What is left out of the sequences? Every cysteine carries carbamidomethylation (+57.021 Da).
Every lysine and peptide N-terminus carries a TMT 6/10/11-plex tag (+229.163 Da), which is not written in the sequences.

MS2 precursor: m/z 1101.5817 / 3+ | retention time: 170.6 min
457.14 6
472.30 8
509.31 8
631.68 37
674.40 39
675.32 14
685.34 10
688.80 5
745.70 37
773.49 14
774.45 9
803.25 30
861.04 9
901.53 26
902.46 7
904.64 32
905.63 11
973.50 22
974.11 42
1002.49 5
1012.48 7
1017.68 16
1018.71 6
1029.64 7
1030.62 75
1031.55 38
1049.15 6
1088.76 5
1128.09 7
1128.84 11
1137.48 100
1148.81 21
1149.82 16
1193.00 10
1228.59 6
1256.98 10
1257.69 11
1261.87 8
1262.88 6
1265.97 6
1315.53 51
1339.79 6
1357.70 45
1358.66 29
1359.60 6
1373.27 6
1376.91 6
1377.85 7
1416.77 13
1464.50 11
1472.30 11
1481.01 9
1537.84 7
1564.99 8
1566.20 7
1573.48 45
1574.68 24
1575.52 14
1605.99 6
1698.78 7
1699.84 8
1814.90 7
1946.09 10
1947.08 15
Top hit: IESDVQEPTEPEDDLDIMLGNKK (confidence 0.99)
Mods: only the fixed ones; Monoisotopic mass: 3301.7208 Da; Intensity explained: 73%; Cleavages seen: 16 of 22; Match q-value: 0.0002; Protein: Eukaryotic translation initiation factor 2 subunit 2 (EIF2S2, P20042); Protein positions: 103-125; Taxon: Homo sapiens
Explained peaks:
  904.64 y4
  1017.68 y5
  509.31 y5++
  1148.81 y6
  1261.87 y7
  631.68 y7++
  1376.91 y8
  745.70 y9++
  803.25 y10++
  1946.09 y13
  973.50 y13++
  1088.76 y15++
  1137.48 y16++
  1265.97 y18++
  1315.53 y19++
  1481.01 y22++
  472.30 b2
  674.40 b4
  773.49 b5
  901.53 b6
  1030.62 b7
  1357.70 b10
  1698.78 b13
  1464.50 b22++
  1128.09 y16-H2O++
  1339.79 b10-H2O
  1002.49 a7
  675.32 b4 iso1
  774.45 b5 iso1
  902.46 b6 iso1
  905.63 y4 iso1
  1018.71 y5 iso1
  1031.55 b7 iso1
  1149.82 y6 iso1
  1262.88 y7 iso1
  1358.66 b10 iso1
  1699.84 b13 iso1
  1947.08 y13 iso1

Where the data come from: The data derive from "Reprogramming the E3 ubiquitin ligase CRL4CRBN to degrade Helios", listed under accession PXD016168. Species of origin: Homo sapiens. The study develops small-molecule molecular glues that reprogram the CRL4-CRBN E3 ligase to degrade the Treg transcription factor Helios. Global proteomics in Jurkat cells treated with DMSO (triplicate) or 1 µM of compound ALV1 or ALV2 for 4 hours assesses degradation selectivity, with all conditions multiplexed in one TMT 11-plex pool analysed as 24 fractions. Digestion was done with trypsin. The measurements used Orbitrap Fusion Lumos as the mass spectrometer and CID for fragmentation. Fragments were measured at unit resolution, so match them within 0.5 m/z.